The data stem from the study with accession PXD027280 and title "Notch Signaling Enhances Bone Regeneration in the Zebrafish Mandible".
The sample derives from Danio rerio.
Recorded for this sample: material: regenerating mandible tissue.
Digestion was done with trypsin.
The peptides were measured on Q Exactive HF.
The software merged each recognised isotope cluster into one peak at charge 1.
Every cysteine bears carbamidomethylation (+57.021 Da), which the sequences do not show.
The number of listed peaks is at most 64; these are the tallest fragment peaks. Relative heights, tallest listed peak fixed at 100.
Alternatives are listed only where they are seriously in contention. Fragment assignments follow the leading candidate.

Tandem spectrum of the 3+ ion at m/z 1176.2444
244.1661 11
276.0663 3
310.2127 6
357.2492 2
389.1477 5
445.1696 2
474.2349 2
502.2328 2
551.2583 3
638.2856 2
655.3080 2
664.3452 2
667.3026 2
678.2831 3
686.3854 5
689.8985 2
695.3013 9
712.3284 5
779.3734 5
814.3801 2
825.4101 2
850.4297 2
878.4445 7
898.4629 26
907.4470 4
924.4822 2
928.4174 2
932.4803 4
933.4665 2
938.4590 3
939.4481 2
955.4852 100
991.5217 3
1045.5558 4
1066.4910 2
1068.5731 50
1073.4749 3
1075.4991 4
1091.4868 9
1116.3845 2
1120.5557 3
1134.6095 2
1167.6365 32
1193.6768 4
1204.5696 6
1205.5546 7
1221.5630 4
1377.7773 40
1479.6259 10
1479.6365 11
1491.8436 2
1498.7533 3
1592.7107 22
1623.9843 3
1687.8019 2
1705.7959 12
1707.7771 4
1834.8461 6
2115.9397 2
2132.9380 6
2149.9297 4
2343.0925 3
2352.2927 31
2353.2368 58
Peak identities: y(2) at 244.1661, internal-CD at 276.0663, internal-PIV at 310.2127, y(3) at 357.2492, internal-LCD at 389.1477, internal-ESNN at 445.1696, internal-LCDL at 502.2328, internal-PDNTNL at 655.3080, b(6) at 667.3026, y(6) at 686.3854, b(7) at 814.3801, y(8) at 898.4629, b(8) at 928.4174, y(9)-NH3 at 938.4590, y(9) at 955.4852, b(18)-H2O++ at 1066.4910, y(10) at 1068.5731, b(9)-H2O at 1073.4749, b(18)++ at 1075.4991, b(9) at 1091.4868, y(11) at 1167.6365, b(10) at 1204.5696, b(21)-NH3++ at 1221.5630, y(13) at 1377.7773, b(12) at 1479.6259, y(14) at 1491.8436, b(13) at 1592.7107, b(14)-H2O at 1687.8019, b(14) at 1705.7959, b(15) at 1834.8461, b(18)-NH3 at 2132.9380, b(18) at 2149.9297, b(20)-NH3 at 2343.0925
Match: EEAVHTFNYLCDLIESNNPIVLGPDNTNLPK, 99%
PTMs: only the fixed ones | Formula: C155H240N40O52S | Calculated mass: 3525.7086 Da | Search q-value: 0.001 | From protein: Importin-5 (kpnb3, B8JHR9) | Position in protein: 1003-1033 | Organism: Danio rerio | Precursor neutral mass: 3525.711 Da | Order not fixed by the main ion series: E1-T6, C11-D12, S16-N17, P19-I20, P24-D25, N26-N28, P30-K31